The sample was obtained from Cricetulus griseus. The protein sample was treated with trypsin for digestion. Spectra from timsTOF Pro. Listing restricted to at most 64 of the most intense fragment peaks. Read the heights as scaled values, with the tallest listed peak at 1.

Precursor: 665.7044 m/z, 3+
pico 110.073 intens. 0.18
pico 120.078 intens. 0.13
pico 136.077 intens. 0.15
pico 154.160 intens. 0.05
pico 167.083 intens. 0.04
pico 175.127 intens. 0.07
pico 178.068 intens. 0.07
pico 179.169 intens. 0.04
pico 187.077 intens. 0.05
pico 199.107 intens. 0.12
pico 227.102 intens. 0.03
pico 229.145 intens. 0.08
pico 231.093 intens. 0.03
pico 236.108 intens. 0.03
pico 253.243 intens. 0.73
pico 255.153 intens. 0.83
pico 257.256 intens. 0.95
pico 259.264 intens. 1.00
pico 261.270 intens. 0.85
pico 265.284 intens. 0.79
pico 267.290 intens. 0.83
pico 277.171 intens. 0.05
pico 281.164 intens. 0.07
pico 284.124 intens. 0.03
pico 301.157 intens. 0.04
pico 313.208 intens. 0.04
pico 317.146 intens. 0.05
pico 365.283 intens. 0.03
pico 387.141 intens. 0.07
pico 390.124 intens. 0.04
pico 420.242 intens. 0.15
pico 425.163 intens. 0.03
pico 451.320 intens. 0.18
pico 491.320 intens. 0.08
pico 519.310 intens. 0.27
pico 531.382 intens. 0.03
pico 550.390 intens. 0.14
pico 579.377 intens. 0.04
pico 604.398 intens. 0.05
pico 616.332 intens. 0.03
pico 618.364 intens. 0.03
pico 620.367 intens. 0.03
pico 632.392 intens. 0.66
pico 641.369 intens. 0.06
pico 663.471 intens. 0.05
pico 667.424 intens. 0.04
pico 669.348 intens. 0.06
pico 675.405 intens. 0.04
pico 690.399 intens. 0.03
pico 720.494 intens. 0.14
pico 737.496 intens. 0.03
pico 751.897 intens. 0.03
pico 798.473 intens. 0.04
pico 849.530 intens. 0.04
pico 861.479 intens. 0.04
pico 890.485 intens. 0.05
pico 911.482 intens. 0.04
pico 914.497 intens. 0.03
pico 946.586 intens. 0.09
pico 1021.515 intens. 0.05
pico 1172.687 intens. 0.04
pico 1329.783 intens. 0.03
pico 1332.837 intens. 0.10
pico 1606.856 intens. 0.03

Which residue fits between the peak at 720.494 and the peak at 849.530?
The separation is 129.036, consistent with glutamate (E) at residue mass 129.043.

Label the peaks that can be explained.
451.320 (y1), 550.390 (y2), 663.471 (y3), 720.494 (y4), 849.530 (y5), 946.586 (y6), 420.242 (b1), 519.310 (b2), 632.392 (b3), 491.320 (a2), 604.398 (a3)

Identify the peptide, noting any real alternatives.
(tmtpro)-DVLPC(cam)C(cam)PEGLVK(tmtpro) (very high)

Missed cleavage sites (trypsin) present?
Zero.

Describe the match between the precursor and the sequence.
Calculated m/z 665.7015 implies an error of +4.4 ppm.

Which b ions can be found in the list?
b1, b2 and b3.